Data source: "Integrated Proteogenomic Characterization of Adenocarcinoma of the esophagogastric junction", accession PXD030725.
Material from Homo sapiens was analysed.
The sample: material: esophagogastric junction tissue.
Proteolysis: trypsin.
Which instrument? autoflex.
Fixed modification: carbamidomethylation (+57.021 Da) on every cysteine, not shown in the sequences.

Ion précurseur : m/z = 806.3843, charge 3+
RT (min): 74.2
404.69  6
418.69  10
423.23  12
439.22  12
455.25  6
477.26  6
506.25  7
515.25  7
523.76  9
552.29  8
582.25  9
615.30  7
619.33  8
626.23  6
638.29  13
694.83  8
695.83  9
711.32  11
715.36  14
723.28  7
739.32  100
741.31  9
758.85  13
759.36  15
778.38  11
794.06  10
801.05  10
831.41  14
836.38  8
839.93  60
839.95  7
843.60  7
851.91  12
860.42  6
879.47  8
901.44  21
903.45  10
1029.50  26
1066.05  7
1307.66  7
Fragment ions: y4 (477.26), y7 +NFY (901.44), y8 +Q (1029.50), y8^2 (515.25), b10^2 (638.29), b11^2 +L (694.83), b12^2 +Q (758.85), y8-18^2 (506.25), y10-18^2 (619.33), b12^2 isotope (759.36)
Proposed peptide: NEWKESMQELLQNFYTTQK (confidence 60%)